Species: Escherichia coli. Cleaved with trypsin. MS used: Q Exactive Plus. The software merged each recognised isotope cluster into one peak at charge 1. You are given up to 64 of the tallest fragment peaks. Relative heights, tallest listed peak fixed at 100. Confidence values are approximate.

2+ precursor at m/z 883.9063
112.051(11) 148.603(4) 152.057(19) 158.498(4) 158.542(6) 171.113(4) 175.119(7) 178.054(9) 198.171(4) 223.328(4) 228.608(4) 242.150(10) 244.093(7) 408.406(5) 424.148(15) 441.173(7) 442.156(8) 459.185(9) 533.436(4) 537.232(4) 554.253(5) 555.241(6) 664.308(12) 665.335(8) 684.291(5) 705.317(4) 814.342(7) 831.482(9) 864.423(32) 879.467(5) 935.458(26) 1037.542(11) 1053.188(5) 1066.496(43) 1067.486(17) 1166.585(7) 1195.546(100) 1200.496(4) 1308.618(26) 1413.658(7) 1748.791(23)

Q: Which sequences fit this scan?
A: QDNTIEMASLESC[Carbamidomethyl]IR (0.99)

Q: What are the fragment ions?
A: y1 (175.12), b2 (244.09), b4-H2O (441.17), b4-NH3 (442.16), b4 (459.19), b5-H2O (554.25), b5-NH3 (555.24), y5 (664.31), b6-NH3 (684.29), b7-H2O (814.34), y7 (864.42), y8 (935.46), y9 (1066.50), y10 (1195.55), y11 (1308.62)

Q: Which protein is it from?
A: Glutamine--tRNA ligase (glnS, Q8X9H8), residues 319 to 333.

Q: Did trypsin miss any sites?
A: No site was missed.